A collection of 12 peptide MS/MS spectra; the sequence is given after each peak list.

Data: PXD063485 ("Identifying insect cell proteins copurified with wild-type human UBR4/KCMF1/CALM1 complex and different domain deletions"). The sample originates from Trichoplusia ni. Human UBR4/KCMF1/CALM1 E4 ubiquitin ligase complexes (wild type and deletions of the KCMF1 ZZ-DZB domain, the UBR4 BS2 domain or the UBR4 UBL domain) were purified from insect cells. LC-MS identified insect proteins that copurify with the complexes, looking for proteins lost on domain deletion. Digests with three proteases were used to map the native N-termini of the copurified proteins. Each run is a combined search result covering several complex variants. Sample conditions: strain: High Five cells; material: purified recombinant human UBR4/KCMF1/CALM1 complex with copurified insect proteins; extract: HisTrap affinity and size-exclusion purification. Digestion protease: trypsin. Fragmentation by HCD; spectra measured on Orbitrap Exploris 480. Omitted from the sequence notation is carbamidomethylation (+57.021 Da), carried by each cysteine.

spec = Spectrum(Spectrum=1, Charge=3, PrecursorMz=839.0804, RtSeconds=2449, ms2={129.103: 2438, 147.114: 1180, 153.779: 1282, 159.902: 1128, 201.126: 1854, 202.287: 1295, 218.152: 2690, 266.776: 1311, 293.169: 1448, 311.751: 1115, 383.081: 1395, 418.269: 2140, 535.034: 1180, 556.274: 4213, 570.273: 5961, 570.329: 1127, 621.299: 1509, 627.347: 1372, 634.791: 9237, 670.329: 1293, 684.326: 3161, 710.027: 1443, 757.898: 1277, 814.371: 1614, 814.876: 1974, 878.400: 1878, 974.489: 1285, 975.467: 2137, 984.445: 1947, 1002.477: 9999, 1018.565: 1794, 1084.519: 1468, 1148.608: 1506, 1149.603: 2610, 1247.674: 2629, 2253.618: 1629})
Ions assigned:
y1 +K 147.11
y2 +A 218.15
y4 +SI 418.27
y10 1148.61
y11 +V 1247.67
b9 1002.48
b10++ +H 570.27
b11++ +E 634.79
b12++ +V 684.33
b14++ +ME 814.37
b15++ +Q 878.40
y1-H2O 129.10
y2-NH3 201.13
b14++ isotope 814.88
Sequence: MAENDRTAIHEVMEQQTISIAK - probable

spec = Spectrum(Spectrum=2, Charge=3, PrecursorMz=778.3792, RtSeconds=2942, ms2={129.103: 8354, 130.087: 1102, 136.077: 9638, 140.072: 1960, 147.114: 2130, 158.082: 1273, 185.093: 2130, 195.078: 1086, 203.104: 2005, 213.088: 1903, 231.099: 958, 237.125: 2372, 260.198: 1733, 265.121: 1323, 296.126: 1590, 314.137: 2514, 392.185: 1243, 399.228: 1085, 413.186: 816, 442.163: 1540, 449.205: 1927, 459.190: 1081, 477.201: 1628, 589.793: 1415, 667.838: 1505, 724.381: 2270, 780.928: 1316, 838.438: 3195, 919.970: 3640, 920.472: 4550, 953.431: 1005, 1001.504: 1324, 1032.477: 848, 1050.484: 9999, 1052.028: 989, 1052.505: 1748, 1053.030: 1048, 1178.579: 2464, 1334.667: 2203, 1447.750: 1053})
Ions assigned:
y1 +K 147.11
y2 +L 260.20
y8 953.43
y9 +P 1050.48
y10 +K 1178.58
y10++ 589.79
y12 +GV 1334.67
y12++ 667.84
y13 +L 1447.75
y13++ 724.38
y14++ +I 780.93
y15++ +D 838.44
y16++ +Y 919.97
y17++ +Y 1001.50
y18++ +T 1052.03
b2 +ET 231.10
y1-H2O 129.10
y1-NH3 130.09
y9-H2O 1032.48
b2-H2O 213.09
b3-H2O 314.14
b4-H2O 477.20
a2 203.10
TY-CO internal 237.13
TY internal 265.12
YDI internal 392.19
DILG internal 399.23
YYD internal 442.16
Y immonium 136.08
y16++ isotope 920.47
Sequence: ETTYYDILGVKPTCTSDELK - secure

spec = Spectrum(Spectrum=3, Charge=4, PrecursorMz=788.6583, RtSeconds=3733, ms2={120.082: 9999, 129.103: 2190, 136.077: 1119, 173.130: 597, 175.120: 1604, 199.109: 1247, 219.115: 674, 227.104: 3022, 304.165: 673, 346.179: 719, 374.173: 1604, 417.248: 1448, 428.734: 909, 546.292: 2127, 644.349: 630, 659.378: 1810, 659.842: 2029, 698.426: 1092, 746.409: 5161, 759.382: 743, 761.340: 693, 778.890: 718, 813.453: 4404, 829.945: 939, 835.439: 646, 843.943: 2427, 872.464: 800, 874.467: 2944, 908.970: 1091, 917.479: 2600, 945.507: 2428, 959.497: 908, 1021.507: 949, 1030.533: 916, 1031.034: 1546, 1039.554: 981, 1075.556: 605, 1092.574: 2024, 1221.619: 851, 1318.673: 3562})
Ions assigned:
y1 +R 175.12
y2 +E 304.17
y3 +L 417.25
y4 +E 546.29
y5 +L 659.38
y6 +S 746.41
y7 +Q 874.47
y8 +A 945.51
y9 +F 1092.57
y10 +E 1221.62
y11 +P 1318.67
y11++ 659.84
b7 698.43
b8 +D 813.45
b10 +PE 1039.55
b15++ 843.94
b16++ +F 917.48
b18++ +PE 1030.53
y7-H2O++ 428.73
y9-NH3 1075.56
b14-NH3++ 778.89
b15-NH3++ 835.44
b16-NH3++ 908.97
PE-CO internal 199.11
FA internal 219.12
PE internal 227.10
FPE internal 374.17
F immonium 120.08
Y immonium 136.08
b18++ isotope 1031.03
Sequence: KLGQSLADPEKYENLFPEFAQSLELER - probable

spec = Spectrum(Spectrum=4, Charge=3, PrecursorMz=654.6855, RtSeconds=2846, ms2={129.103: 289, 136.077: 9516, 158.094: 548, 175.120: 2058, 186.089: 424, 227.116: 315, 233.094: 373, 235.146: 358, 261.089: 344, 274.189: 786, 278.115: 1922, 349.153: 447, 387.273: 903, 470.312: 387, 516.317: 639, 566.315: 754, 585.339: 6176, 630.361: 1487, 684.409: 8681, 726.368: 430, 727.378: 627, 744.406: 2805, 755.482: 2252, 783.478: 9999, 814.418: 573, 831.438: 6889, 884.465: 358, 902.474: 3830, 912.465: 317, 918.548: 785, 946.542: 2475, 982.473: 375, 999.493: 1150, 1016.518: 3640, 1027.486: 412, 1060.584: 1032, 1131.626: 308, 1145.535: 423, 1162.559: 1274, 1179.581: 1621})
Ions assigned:
y1 +R 175.12
y2 +V 274.19
y3 +L 387.27
y4 +E 516.32
y5 +N 630.36
y6 +N 744.41
y7 +S 831.44
y8 +A 902.47
y9 +N 1016.52
y10 +Y 1179.58
b4 470.31
b5 +D 585.34
b6 +V 684.41
b7 +V 783.48
b8 +Y 946.54
b9 +N 1060.58
b10 +A 1131.63
b10++ 566.32
y1-NH3 158.09
y6-NH3 727.38
y7-NH3 814.42
y8-H2O 884.47
y9-NH3 999.49
y10-NH3 1162.56
b2-NH3 227.12
a7 755.48
a8 918.55
NA internal 186.09
YN internal 278.12
YNA internal 349.15
Y immonium 136.08
Sequence: SRIIDVVYNASNNELVR - secure

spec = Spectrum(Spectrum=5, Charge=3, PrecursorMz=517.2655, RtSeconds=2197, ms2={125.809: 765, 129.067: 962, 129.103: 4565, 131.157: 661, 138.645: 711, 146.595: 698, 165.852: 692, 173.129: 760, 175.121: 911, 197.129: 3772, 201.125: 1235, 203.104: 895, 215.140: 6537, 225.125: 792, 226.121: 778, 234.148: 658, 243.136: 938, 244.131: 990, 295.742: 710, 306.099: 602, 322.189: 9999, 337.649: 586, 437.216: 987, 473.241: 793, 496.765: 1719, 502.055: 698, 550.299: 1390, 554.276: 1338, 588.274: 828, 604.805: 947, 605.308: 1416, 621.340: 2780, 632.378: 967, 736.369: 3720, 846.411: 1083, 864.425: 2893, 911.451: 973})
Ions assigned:
y1 +R 175.12
y2 +F 322.19
y3 +D 437.22
y4 +L 550.30
y5 +A 621.34
y6 +D 736.37
y7 +Q 864.43
y8++ +K 496.77
y9++ +D 554.28
y10++ +T 604.81
b2 +EI 243.14
y7-H2O 846.41
b2-H2O 225.13
b8-H2O 911.45
a2 215.14
VT-CO internal 173.13
VT internal 201.13
DK internal 244.13
TDKQ internal 473.24
y10++ isotope 605.31
Sequence: EIVTDKQDALDFR - secure

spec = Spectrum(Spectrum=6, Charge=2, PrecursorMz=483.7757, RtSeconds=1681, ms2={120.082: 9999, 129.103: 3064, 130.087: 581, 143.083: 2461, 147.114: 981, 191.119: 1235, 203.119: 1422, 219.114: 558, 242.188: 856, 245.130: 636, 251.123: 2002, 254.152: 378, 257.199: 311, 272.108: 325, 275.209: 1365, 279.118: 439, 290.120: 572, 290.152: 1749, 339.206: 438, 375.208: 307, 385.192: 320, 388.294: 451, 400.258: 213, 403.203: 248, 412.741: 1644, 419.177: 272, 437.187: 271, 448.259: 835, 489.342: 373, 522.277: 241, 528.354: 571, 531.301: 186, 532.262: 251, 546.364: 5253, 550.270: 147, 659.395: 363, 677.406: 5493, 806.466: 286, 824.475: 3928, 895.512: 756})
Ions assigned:
y1 +K 147.11
y2 +K 275.21
y3 +L 388.29
y4 +T 489.34
y5 +G 546.36
y6 +M 677.41
y6++ 339.21
y7 +F 824.48
y7++ 412.74
y8 +A 895.51
y8++ 448.26
b2 +AA 143.08
b3 +F 290.15
y1-H2O 129.10
y1-NH3 130.09
y2-H2O 257.20
y5-H2O 528.35
y6-H2O 659.40
y7-H2O 806.47
AF-CO internal 191.12
AF internal 219.11
LK internal 242.19
FM-CO internal 251.12
MGT-H2O internal 272.11
FM internal 279.12
MGT internal 290.12
GTLK internal 400.26
MGTL internal 403.20
FMGT internal 437.19
F immonium 120.08
Sequence: AAFMGTLKK - secure

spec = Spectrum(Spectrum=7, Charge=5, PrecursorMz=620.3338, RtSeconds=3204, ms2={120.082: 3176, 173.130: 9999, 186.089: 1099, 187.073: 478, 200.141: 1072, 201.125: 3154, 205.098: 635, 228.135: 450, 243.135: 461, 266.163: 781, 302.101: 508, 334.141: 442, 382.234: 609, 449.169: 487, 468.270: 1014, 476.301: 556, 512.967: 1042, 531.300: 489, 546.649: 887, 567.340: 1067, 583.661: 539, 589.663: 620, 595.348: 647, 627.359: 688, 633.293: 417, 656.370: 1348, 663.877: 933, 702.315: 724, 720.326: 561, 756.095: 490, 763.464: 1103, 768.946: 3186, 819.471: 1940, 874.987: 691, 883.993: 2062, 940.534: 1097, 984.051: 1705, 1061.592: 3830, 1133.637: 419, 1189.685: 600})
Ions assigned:
y4 468.27
y5 +V 567.34
y7 +PV 763.46
y7++ 382.23
y10 +PNS 1061.59
y10++ 531.30
y11 +K 1189.69
y11++ 595.35
y12++ +H 663.88
y14++ +PL 768.95
y14+++ 512.97
y15++ +T 819.47
y15+++ 546.65
y16++ +E 883.99
y16+++ 589.66
y17++ +I 940.53
y17+++ 627.36
y18++ +S 984.05
y18+++ 656.37
b2 +SI 201.13
b7 720.33
y16-H2O++ 874.99
b7-H2O 702.32
a2 173.13
AN internal 186.09
GE internal 187.07
NL-CO internal 200.14
FG internal 205.10
NL internal 228.14
IE internal 243.14
HK internal 266.16
GED internal 302.10
FGE internal 334.14
FGED internal 449.17
PLHK internal 476.30
F immonium 120.08
Sequence: SIFGEDALANLSIETPLHKPNSPVVGHVR - probable

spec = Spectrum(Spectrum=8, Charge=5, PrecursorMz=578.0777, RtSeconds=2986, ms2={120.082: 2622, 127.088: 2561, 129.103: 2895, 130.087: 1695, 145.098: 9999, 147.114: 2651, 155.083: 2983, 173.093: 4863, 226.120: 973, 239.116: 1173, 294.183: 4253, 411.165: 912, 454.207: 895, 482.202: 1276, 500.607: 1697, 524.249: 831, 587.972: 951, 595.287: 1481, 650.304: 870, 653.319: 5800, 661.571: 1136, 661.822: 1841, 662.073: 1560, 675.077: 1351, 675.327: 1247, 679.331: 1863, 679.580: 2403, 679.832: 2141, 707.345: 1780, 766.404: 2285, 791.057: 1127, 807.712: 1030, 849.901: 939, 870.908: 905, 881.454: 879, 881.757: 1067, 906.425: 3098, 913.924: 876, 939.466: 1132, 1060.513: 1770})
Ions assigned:
y1 +K 147.11
y2 +F 294.18
y5 +TEE 653.32
y6 +L 766.40
y12+++ 500.61
y14++ +FD 881.45
y14+++ 587.97
y18++ 1060.51
y18+++ 707.35
y23+++ 881.76
b2 +AT 173.09
y1-H2O 129.10
y1-NH3 130.09
b2-H2O 155.08
b3-H2O 226.12
a2 145.10
TH internal 239.12
GDTH internal 411.17
F immonium 120.08
Sequence: ATAGDTHLGGEDFDNRLVNHLTEEFK - probable

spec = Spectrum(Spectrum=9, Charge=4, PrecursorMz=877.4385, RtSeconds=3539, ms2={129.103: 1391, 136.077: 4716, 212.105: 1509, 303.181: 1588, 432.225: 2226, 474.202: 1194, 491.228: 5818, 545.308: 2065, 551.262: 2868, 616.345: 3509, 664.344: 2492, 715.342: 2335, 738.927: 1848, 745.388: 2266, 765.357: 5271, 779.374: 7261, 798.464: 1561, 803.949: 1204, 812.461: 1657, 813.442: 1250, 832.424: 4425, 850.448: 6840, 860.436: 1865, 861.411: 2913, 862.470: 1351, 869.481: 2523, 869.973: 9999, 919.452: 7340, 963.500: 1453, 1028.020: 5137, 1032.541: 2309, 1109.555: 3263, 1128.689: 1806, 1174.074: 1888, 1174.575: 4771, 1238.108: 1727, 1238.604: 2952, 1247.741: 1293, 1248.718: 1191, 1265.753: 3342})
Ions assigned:
y3 +AGR 303.18
y4 +E 432.23
y5 +L 545.31
y6 +A 616.35
y7 +E 745.39
y8 +S 832.42
y9 +S 919.45
y10 +L 1032.54
b2++ +KK 129.10
b15++ 862.47
b17++ +SD 963.50
b18++ +E 1028.02
b19++ +Y 1109.56
b20++ +E 1174.07
b21++ +Q 1238.11
Y immonium 136.08
b20++ isotope 1174.58
b21++ isotope 1238.60
Sequence: KKATVDDFPLCVHLVSDEYEQLSSEALEAGR - probable

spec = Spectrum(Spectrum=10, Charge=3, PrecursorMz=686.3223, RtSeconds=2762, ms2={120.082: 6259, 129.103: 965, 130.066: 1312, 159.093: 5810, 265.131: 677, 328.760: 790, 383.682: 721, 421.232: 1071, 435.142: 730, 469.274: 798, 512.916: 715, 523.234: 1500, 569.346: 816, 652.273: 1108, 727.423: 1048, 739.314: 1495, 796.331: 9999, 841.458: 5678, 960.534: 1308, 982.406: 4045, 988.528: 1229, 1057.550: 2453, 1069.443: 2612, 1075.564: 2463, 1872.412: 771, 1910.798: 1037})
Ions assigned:
y4 523.23
y5 +E 652.27
y6 +S 739.31
y7 +G 796.33
y8 +W 982.41
y9 +S 1069.44
b5 569.35
b7 +TG 727.42
b8 +N 841.46
b8++ 421.23
b9 +F 988.53
b10 +S 1075.56
b10-H2O 1057.55
a9 960.53
F immonium 120.08
W immonium 159.09
Sequence: ALRLDTGNFSWGSECSTR - secure

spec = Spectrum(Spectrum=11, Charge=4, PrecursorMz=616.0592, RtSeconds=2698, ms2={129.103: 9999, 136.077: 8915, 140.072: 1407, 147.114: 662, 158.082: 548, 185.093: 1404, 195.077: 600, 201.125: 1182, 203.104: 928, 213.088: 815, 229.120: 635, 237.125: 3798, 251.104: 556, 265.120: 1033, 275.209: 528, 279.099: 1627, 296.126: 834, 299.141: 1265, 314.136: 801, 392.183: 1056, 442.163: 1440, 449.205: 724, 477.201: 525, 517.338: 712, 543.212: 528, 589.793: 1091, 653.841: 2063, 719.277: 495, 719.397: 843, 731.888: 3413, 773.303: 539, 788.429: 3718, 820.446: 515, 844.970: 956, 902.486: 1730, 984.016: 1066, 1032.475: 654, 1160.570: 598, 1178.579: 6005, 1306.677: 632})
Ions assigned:
y1 +K 147.11
y2 +K 275.21
y4 +EL 517.34
y6 +SD 719.40
y7 +T 820.45
y10 +PTC 1178.58
y10++ 589.79
y11 +K 1306.68
y11++ 653.84
y13++ +GV 731.89
y14++ +L 788.43
y15++ +I 844.97
y16++ +D 902.49
y17++ +Y 984.02
b6 773.30
y1-H2O 129.10
y10-H2O 1160.57
b2-H2O 213.09
b3-H2O 314.14
b4-H2O 477.20
a2 203.10
DI-CO internal 201.13
DI internal 229.12
TY-CO internal 237.13
YD-CO internal 251.10
TY internal 265.12
YD internal 279.10
YDI internal 392.18
YYD internal 442.16
TYYD internal 543.21
Y immonium 136.08
Sequence: ETTYYDILGVKPTCTSDELKK - secure

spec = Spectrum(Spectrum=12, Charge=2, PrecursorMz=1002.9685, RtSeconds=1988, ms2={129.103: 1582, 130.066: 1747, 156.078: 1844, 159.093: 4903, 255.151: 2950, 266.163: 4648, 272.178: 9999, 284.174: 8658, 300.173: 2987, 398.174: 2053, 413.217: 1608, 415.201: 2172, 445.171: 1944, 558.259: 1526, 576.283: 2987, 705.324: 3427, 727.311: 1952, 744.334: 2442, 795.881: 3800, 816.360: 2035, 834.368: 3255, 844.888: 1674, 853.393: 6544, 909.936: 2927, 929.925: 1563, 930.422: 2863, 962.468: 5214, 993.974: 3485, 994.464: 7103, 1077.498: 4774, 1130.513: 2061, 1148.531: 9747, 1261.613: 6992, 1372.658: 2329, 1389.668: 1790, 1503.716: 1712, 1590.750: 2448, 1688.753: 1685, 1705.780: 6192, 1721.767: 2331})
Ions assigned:
y2 +HK 284.17
y3 +E 413.22
y4 +Y 576.28
y5 +E 705.32
y6 +E 834.37
y7 +K 962.47
y8 +D 1077.50
y9 +A 1148.53
y10 +L 1261.61
y11 +Q 1389.67
y12 +N 1503.72
y13 +S 1590.75
y13++ 795.88
y14 +D 1705.78
y14++ 853.39
y15++ +L 909.94
b2 +WL 300.17
b3 +D 415.20
b6 +SNQ 744.33
b14 1721.77
b15++ +H 929.93
y1-H2O 129.10
y2-H2O 266.16
y6-H2O 816.36
y9-H2O 1130.51
y11-NH3 1372.66
y14-NH3 1688.75
y14-NH3++ 844.89
b6-NH3 727.31
a2 272.18
prec-H2O++ 993.97
prec-NH3++ 994.46
DSNQ internal 445.17
W immonium 159.09
b15++ isotope 930.42
Sequence: WLDSNQLADKEEYEHK - secure